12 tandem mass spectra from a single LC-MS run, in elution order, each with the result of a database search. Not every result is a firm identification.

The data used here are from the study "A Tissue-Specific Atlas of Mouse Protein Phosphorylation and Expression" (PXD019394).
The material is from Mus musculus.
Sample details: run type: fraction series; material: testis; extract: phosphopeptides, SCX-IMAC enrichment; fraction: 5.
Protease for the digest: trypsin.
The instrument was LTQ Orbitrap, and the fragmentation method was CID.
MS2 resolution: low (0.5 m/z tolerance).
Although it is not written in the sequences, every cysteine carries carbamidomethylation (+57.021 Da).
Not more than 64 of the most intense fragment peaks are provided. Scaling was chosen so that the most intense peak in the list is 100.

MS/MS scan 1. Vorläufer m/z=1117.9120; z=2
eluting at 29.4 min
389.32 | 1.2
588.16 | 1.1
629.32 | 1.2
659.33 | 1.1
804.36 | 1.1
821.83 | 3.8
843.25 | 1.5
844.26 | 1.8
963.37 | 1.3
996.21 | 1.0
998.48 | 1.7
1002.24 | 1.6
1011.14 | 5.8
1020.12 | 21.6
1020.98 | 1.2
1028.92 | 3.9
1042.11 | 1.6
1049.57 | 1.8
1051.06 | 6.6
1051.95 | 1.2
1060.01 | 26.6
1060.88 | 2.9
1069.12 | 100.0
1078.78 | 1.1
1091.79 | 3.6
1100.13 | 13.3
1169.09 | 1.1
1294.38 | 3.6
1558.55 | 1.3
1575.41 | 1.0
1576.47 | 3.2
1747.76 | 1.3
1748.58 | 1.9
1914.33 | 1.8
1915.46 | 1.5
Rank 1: RYS[+79.9663]GDS[+79.9663]DSSASSAQ[+0.9840]SGPMGAR (medium, 70%)
Matched peaks:
ion	m/z
y(14)	1294.38
y(16)	1576.47
b(7)-H3PO4	843.25
b(8)-NH3	1011.14
prec-H3PO4++	1069.12

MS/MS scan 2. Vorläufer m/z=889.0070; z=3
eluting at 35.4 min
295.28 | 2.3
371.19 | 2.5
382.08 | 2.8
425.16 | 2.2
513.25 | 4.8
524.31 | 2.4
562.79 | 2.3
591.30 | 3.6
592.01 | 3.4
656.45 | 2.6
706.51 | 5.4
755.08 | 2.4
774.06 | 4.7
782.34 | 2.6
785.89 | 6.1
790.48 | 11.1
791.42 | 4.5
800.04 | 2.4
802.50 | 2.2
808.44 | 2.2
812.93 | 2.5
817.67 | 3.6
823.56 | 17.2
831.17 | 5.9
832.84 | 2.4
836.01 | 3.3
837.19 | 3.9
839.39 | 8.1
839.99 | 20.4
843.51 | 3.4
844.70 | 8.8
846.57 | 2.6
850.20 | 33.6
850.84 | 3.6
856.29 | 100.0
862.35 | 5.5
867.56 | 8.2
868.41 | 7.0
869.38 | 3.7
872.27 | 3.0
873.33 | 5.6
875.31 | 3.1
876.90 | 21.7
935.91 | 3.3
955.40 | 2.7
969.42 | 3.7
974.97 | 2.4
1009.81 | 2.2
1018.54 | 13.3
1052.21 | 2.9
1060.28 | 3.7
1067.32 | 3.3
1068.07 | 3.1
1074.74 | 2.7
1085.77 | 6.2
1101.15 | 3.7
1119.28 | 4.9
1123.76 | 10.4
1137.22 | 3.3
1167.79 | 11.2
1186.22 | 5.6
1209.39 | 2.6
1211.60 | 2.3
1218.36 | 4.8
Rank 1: ASATSLS[+79.9663]GS[+79.9663]DSETEGKQPCSDDFK at M+1 (very low, 35%); alternatively ASATSLS[+79.9663]GSDS[+79.9663]ETEGKQPCSDDFK at M+1 (very low, 15%); alternatively ASATSLSGS[+79.9663]DS[+79.9663]ETEGKQPCSDDFK at M+1 (very low, 15%); alternatively ASATSLS[+79.9663]GSDSET[+79.9663]EGKQPCSDDFK at M+1 (very low, 15%)
Matched peaks, assuming the first:
ion	m/z
y(4)	524.31
y(16)++	955.40
y(19)++	1123.76
y(20)++	1167.79
b(6)-H2O	513.25
b(16)-H3PO4++	785.89
b(17)-H3PO4++	850.20
b(22)-H3PO4++	1137.22
y(18)-H3PO4++ or b(19)-H2O++	1018.54
prec-H3PO4+++	856.29

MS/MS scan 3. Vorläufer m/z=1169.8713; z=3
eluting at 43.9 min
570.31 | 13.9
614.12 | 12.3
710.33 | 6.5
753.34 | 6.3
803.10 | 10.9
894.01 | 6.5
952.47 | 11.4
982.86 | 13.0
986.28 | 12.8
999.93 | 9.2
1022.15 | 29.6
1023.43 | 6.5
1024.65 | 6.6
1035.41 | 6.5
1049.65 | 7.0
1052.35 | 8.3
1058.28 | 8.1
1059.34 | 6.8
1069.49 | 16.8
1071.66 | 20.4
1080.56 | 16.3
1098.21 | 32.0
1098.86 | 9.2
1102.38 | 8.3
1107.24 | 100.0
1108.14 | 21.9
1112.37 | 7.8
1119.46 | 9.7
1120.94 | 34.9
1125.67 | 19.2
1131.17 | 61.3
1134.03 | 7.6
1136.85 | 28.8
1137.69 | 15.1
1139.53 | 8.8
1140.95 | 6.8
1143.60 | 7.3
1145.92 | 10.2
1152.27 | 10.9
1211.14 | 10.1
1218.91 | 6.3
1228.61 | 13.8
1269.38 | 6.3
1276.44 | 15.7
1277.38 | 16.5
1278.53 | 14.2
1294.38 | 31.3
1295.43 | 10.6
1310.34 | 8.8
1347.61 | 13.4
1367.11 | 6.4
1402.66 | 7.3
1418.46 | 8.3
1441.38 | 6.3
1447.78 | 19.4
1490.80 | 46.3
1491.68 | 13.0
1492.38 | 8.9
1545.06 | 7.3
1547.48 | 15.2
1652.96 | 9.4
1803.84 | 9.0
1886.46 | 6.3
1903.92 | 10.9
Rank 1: LAQTLSCDYNQPSPEVVSVAASS[+79.9663]PTSS[+79.9663]PPTKK at M+1 (very low, 30%); alternatively LAQTLSCDYNQPSPEVVSVAASSPTS[+79.9663]S[+79.9663]PPTKK at M+1 (very low, 15%); alternatively LAQTLSCDYNQPSPEVVSVAASSPT[+79.9663]SS[+79.9663]PPTKK at M+1 (very low, 10%); alternatively LAQTLSCDYNQPSPEVVSVAASS[+79.9663]PTS[+79.9663]SPPTKK at M+1 (very low, 5%)
Matched peaks, assuming the first:
ion	m/z
y(5)	570.31
y(11)	1276.44
y(12)	1347.61
y(13)	1418.46
y(21)++	1107.24
y(25)++	1367.11
y(27)++	1490.80
y(28)++	1547.48
b(6)	614.12
b(9)	1052.35
b(11)	1294.38
b(16)	1803.84
b(20)++	1080.56
y(20)-H2O++	1049.65
y(21)-H2O++	1098.21
y(23)-H2O++	1218.91
b(9)-NH3	1035.41
b(11)-NH3	1277.38
b(20)-H2O++	1071.66
y(15)++ or y(16)-H3PO4++	803.10
y(20)++ or y(21)-H3PO4++	1058.28
prec-H3PO4+++	1136.85
b(11)-NH3 13C	1278.53
b(11) 13C	1295.43

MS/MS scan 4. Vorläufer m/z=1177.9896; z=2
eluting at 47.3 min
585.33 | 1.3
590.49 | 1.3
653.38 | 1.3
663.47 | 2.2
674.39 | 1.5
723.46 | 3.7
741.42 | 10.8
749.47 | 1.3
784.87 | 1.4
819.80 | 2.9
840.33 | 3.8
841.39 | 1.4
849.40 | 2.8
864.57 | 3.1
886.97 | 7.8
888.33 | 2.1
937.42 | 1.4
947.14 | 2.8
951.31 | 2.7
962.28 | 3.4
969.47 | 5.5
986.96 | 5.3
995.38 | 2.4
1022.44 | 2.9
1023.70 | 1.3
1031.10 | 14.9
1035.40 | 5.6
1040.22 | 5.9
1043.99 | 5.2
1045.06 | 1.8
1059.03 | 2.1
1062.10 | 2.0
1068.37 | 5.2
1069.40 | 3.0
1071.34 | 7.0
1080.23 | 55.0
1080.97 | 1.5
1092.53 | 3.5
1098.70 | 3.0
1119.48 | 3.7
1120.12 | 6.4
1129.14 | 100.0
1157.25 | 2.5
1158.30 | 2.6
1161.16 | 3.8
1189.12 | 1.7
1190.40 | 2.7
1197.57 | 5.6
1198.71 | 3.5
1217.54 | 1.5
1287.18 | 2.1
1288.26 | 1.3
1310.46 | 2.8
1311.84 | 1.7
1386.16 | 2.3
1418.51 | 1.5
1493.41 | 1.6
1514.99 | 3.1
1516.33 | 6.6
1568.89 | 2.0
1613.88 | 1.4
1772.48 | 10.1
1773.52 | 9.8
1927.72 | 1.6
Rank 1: AVDS[+79.9663]S[+79.9663]S[+79.9663]EEIEVEVPVVDRR (fairly high, 95%)
Formula: C88H150N25O44P3 | Share of listed intensity explained: 46% | Protein match: Soluble lamin-associated protein of 75 kDa (Fam169a, Q5XG69) | Residues: 627-645 | Stretches of unproven order: A1-D3, E7-I9, P14-R19
Matched peaks:
ion	m/z
y(6)	741.42
y(7)	840.33
y(8)	969.47
y(9)	1068.37
y(10)	1197.57
y(13)	1568.89
y(16)++	1035.40
b(9)	1158.30
b(10)	1287.18
b(11)	1386.16
y(6)-H2O	723.46
y(17)-H3PO4++	1043.99
b(8)-H3PO4	947.14
b(13)-H3PO4	1516.33
prec-H3PO4++	1129.14
y(7) 13C	841.39
y(9) 13C	1069.40
y(10) 13C	1198.71

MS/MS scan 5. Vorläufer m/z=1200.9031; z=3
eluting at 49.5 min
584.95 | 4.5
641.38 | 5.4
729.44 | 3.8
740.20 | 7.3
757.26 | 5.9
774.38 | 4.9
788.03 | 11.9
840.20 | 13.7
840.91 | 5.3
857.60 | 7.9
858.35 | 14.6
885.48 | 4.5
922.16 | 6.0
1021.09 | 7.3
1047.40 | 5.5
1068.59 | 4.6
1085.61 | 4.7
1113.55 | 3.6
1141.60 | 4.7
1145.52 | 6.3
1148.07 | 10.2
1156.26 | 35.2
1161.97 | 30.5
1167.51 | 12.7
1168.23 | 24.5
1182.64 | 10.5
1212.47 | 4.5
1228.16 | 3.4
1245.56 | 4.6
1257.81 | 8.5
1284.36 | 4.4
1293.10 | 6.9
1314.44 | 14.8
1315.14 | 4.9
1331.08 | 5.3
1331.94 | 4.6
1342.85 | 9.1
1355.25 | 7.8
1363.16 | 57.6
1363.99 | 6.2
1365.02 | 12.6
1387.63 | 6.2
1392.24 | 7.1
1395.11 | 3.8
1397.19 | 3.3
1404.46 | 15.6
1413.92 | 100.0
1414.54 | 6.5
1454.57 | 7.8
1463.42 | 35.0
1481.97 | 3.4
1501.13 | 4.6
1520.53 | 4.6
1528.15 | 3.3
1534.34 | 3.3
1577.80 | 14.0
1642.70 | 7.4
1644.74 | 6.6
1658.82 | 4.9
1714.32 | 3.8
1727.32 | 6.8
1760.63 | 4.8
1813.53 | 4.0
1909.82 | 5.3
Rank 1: VAEFNNVTPLSEEEVTSVKDMS[+79.9663]PSAETEAPLAK at M+1 (low, 55%); alternatively VAEFNNVTPLSEEEVTS[+79.9663]VKDMSPSAETEAPLAK at M+1 (very low, 15%); alternatively VAEFNNVTPLSEEEVT[+79.9663]SVKDMSPSAETEAPLAK at M+1 (very low, 10%)
Protein match: Microtubule-associated protein 4 (Map4, P27546) | Residues: 496-528
Matched peaks, assuming the first:
ion	m/z
y(7)	729.44
y(11)	1113.55
y(19)++	1021.09
y(23)++	1257.81
y(25)++	1363.16
y(26)++	1413.92
y(27)++	1463.42
y(28)++	1520.53
y(32)+++	1167.51
b(7)	774.38
b(15)	1658.82
b(32)++	1727.32
y(12)-H3PO4	1182.64
y(26)-H3PO4++	1365.02
y(29)-H3PO4++	1528.15
b(7)-NH3	757.26
b(31)-H3PO4++	1642.70
y(8) or b(8)-NH3	858.35
y(32)-H2O+++ or y(32)-NH3+++	1161.97
y(25)-H3PO4++ or y(24)++	1314.44
prec-H3PO4+++	1168.23

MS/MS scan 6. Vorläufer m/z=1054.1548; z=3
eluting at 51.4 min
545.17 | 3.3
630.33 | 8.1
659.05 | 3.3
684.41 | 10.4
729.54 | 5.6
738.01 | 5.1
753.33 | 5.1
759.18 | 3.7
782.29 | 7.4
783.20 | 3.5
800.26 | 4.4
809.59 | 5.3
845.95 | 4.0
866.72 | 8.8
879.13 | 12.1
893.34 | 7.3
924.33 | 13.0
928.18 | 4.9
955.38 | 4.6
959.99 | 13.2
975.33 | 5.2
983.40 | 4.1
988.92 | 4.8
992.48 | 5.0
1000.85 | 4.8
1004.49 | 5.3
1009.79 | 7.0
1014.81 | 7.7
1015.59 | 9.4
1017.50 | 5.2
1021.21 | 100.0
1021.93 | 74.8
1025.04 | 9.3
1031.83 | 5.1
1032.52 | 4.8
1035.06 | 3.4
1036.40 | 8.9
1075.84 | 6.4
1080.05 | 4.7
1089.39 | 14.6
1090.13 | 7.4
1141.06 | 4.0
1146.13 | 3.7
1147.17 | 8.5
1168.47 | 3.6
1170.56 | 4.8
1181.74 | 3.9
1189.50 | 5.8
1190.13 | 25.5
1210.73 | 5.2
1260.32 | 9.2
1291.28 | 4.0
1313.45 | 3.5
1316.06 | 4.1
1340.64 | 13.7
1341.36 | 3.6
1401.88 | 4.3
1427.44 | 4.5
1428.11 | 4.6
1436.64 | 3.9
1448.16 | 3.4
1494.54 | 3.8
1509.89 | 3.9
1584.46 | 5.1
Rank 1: S[+79.9663]PTDSDVSLDSEDSGLKSPGILGYNICPR at M+1 (fairly high, 85%); alternatively SPTDS[+79.9663]DVSLDSEDSGLKSPGILGYNICPR at M+1 (very low, 10%)
Formula: C129H208N35O53PS | Share of listed intensity explained: 41% | Stretches of unproven order: S1-P2, T3-D4, S5-V7, D10-E12, S14-S18, P19-I21, G23-N25, I26-R29
Matched peaks, assuming the first:
ion	m/z
y(4)	545.17
y(7)	879.13
y(8)	992.48
y(11)++	630.33
y(16)++	866.72
y(17)++	924.33
y(20)++	1089.39
y(21)++	1146.13
y(22)++	1189.50
y(25)++	1340.64
y(27)++	1448.16
b(7)	782.29
b(12)	1313.45
b(22)++	1141.06
y(27)-H2O+++	959.99
b(7)-H3PO4	684.41
prec-H3PO4+++	1021.21
b(7) 13C	783.20

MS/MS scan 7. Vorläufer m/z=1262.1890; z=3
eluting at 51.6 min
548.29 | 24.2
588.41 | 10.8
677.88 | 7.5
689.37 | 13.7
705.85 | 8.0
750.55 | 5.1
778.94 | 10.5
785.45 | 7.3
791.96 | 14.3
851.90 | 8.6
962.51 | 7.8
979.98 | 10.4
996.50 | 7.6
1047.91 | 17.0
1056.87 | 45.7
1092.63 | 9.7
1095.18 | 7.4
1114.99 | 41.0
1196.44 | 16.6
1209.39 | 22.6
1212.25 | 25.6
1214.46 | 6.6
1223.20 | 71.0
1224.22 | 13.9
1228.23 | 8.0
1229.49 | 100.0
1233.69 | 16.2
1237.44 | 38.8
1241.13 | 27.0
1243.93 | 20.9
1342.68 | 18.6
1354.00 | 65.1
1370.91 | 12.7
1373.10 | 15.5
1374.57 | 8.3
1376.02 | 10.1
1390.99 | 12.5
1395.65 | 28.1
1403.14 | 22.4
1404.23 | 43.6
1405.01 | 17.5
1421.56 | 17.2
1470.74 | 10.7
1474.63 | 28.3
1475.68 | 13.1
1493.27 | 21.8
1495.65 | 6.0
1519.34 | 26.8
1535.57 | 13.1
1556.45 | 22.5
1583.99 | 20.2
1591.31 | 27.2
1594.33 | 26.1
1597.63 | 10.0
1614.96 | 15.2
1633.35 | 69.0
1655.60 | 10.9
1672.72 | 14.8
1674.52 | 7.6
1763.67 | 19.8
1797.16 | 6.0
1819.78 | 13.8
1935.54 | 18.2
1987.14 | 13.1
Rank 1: no peptide assigned

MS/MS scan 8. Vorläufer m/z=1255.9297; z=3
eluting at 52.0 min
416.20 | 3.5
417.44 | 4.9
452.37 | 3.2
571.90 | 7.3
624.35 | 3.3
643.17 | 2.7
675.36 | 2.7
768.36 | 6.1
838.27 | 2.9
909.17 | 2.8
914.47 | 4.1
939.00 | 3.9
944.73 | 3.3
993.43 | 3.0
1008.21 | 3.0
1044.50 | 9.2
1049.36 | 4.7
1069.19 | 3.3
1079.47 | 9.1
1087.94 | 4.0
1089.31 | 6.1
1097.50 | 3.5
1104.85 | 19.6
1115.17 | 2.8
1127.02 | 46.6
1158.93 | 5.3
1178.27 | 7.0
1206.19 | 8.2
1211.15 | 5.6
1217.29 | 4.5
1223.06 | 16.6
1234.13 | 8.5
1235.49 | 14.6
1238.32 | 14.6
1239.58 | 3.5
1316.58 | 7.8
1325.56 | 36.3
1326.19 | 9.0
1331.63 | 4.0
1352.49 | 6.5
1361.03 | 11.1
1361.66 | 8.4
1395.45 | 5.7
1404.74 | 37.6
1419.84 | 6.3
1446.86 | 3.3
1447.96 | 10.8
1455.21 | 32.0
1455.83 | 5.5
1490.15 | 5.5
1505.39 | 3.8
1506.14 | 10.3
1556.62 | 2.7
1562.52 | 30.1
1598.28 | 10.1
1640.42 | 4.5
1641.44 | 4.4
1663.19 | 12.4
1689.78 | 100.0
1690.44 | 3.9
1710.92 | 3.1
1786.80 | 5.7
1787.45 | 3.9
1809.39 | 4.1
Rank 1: SSVLPSALTTSAPSSAVSVVSSVDPTHASDTGGES[+79.9663]PGSR at M+1 (medium, 70%); alternatively SSVLPSALTTSAPSSAVSVVSSVDPTHASDT[+79.9663]GGESPGSR at M+1 (very low, 5%)
Matched peaks, assuming the first:
ion	m/z
y(4)	416.20
y(15)++	768.36
y(22)++	1104.85
y(27)++	1325.56
y(28)++	1361.03
y(29)++	1404.74
y(30)++	1455.21
y(31)++	1506.14
y(32)++	1562.52
y(35)++	1689.78
y(35)+++	1127.02
b(11)	1044.50
b(17)	1556.62
b(30)++	1419.84
y(13)-H3PO4	1239.58
y(27)-H2O++	1316.58
b(7)-H2O	624.35
b(12)-H2O	1097.50
prec-H3PO4+++	1223.06

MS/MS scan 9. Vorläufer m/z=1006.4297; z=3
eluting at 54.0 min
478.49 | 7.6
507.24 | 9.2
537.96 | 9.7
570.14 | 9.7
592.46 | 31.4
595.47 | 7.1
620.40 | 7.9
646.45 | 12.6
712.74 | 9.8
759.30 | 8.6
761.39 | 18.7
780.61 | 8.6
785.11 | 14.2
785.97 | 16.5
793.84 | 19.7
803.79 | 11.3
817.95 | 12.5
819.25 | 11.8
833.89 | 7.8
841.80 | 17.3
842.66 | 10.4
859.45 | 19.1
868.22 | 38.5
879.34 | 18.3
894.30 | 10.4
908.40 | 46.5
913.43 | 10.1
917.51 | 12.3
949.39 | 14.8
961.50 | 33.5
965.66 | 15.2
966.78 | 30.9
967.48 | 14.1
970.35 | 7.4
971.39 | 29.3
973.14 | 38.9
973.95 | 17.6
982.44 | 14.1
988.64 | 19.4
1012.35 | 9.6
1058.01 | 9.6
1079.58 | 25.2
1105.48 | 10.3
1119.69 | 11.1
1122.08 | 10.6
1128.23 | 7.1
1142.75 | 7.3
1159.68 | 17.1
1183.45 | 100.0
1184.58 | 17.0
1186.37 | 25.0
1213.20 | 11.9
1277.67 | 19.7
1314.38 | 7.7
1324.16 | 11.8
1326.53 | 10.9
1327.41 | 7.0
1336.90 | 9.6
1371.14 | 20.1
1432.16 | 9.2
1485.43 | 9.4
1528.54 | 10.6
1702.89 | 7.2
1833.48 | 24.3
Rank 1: RQFDEES[+79.9663]LES[+79.9663]FSSMPDPIDPTTVTK at M+1 (low, 45%); alternatively RQFDEES[+79.9663]LESFS[+79.9663]SMPDPIDPTTVTK at M+1 (very low, 20%); alternatively RQFDEESLES[+79.9663]FS[+79.9663]SMPDPIDPTTVTK at M+1 (very low, 20%)
Protein match: Pericentriolar material 1 protein (Pcm1, Q9R0L6) | Residues: 1248-1272
Matched peaks, assuming the first:
ion	m/z
y(6)	646.45
y(7)	761.39
y(9)	971.39
y(11)	1183.45
y(11)++	592.46
y(12)	1314.38
y(17)++	966.78
b(11)	1528.54
b(14)	1833.48
b(15)++	965.66
b(18)++	1128.23
y(20)-H3PO4++	1122.08
b(12)-H3PO4++	759.30
b(14)-H3PO4++	868.22
b(14)-H2O++	908.40
b(18)-H3PO4++	1079.58
b(22)-H2O++	1326.53
b(14)++ or y(17)-H3PO4++	917.51
prec-H3PO4+++	973.14
y(11) 13C	1184.58

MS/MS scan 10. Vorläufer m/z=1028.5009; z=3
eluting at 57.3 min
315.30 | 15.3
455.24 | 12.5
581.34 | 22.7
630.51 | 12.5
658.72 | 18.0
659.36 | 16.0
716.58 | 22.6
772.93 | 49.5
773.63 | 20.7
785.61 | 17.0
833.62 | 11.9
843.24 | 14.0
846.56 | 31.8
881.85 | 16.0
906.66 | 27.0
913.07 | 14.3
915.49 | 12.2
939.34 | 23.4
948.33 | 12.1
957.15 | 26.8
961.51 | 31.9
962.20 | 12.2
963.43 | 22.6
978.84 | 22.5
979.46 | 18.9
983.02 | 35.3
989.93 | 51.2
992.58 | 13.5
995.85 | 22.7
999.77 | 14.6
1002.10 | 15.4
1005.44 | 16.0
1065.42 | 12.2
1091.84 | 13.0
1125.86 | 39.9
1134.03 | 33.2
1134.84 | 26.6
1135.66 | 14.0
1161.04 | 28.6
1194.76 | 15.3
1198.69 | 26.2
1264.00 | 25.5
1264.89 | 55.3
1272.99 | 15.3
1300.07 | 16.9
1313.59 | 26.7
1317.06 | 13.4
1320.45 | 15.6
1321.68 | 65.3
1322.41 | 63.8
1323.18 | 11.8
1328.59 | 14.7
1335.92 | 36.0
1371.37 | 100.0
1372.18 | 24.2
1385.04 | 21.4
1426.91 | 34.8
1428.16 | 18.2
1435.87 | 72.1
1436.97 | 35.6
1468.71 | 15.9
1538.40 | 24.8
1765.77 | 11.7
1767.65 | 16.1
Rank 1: IVEVDMECQTDAFLDRPPT[+79.9663]PLFIPAK at M+1 (high, 98%)
Formula: C135H213N32O44PS2 | Share of listed intensity explained: 47% | Stretches of unproven order: I1-V2, C8-Q9, D15-R16, P17-T19, P20-F22, P24-A25
Matched peaks:
ion	m/z
y(3)	315.30
y(7)	785.61
y(12)++	716.58
y(13)++	772.93
y(14)++	846.56
y(16)++	939.34
y(17)++	989.93
y(19)++	1134.03
y(20)++	1198.69
y(21)++	1264.00
y(21)+++	843.24
y(22)++	1321.68
y(23)++	1371.37
y(24)++	1435.87
b(11)	1320.45
b(16)++	962.20
b(22)++	1328.59
b(23)++	1385.04
b(25)++	1468.71
y(23)-H3PO4++	1322.41
b(23)-H3PO4++	1335.92
a(8) or y(8)-H2O	948.33
prec-H3PO4+++	995.85

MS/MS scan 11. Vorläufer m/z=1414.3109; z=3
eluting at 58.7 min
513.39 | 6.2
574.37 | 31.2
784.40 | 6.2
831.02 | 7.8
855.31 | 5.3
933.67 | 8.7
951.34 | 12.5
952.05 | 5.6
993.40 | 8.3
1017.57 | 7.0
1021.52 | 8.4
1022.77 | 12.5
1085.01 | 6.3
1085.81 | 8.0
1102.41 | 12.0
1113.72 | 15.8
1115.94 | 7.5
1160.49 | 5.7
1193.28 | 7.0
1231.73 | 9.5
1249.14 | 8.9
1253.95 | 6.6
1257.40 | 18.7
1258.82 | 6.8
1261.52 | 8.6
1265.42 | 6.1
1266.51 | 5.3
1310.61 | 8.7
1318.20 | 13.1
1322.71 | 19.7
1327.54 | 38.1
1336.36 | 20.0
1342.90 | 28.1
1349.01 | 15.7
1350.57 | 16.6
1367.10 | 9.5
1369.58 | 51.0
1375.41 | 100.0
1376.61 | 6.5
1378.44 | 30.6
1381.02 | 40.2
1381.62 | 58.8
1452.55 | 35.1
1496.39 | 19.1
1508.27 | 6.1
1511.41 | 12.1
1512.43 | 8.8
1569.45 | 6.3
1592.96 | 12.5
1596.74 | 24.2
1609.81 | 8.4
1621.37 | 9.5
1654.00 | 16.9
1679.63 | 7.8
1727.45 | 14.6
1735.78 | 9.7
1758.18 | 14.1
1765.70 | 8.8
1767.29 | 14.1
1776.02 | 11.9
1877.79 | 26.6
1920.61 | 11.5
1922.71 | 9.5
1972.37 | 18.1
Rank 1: FIPKPQPVNPLFQDSPDLGLDYYSGDSS[+79.9663]MS[+79.9663]PLPSQSR at M+1 (low, 55%); alternatively FIPKPQPVNPLFQDSPDLGLDYYSGDS[+79.9663]SMS[+79.9663]PLPSQSR at M+1 (very low, 30%); alternatively FIPKPQPVNPLFQDSPDLGLDYYS[+79.9663]GDSSMS[+79.9663]PLPSQSR at M+1 (very low, 5%)
Protein match: Transcription factor Gibbin (Ahdc1, Q6PAL7) | Residues: 1288-1324
Matched peaks, assuming the first:
ion	m/z
y(5)	574.37
y(7)	784.40
y(8)	951.34
y(10)	1249.14
y(11)	1336.36
y(13)	1508.27
y(28)++	1609.81
y(31)++	1765.70
y(33)++	1877.79
y(35)+++	1327.54
b(9)	1021.52
b(11)	1231.73
b(12)	1378.44
b(15)++	855.31
b(18)++	1017.57
b(20)++	1102.41
b(26)++	1452.55
b(27)++	1496.39
y(15)-H3PO4++	831.02
y(22)-H2O++	1257.40
b(30)-H3PO4++	1679.63
a(9)	993.40
b(24)++ or y(24)++	1367.10
prec-H3PO4+++	1381.62

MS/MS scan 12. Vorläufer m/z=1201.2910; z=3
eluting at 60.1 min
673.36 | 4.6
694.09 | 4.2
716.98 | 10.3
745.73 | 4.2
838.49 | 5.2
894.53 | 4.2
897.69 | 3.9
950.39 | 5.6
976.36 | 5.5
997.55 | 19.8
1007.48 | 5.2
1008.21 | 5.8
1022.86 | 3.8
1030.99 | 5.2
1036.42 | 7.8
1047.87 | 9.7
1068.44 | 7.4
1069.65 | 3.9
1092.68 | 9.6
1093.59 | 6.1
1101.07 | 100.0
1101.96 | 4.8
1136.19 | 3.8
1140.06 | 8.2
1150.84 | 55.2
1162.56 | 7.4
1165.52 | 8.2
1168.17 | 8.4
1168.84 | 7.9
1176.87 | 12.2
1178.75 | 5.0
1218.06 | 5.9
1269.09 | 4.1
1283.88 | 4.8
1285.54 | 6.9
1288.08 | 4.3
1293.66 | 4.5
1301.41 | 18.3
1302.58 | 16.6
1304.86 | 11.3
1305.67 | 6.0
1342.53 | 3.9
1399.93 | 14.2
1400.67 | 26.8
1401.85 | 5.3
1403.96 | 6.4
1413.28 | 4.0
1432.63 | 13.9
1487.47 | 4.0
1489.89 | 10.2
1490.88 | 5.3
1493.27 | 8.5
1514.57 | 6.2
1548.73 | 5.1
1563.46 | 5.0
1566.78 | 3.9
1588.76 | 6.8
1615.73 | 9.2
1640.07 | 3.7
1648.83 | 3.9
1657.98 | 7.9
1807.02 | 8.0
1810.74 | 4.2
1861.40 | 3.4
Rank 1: HASVPATFT[+79.9663]PIVVPEPAMSVGPPVAAPEPVGFPVR at M+1 (low, 40%); alternatively HAS[+79.9663]VPATFTPIVVPEPAMSVGPPVAAPEPVGFPVR at M+1 (very low, 30%); alternatively HASVPAT[+79.9663]FTPIVVPEPAMSVGPPVAAPEPVGFPVR at M+1 (very low, 15%)
Protein match: Rho guanine nucleotide exchange factor 17 (Arhgef17, Q80U35) | Residues: 951-985
Matched peaks, assuming the first:
ion	m/z
y(9)	997.55
y(10)	1068.44
y(14)	1432.63
y(14)++	716.98
y(15)	1489.89
y(16)	1588.76
y(17)++	838.49
y(18)	1807.02
y(22)++	1101.07
y(23)++	1150.84
b(12)	1301.41
b(13)	1400.67
b(9)-H3PO4	894.53
b(14)-H3PO4	1399.93
b(21)-H3PO4++	1036.42
b(25)-H3PO4++	1218.06
b(31)-H3PO4++	1493.27
b(32)-H3PO4++	1566.78
b(32)++ or b(33)-H3PO4++	1615.73
b(12) 13C	1302.58
b(13) 13C	1401.85
y(15) 13C	1490.88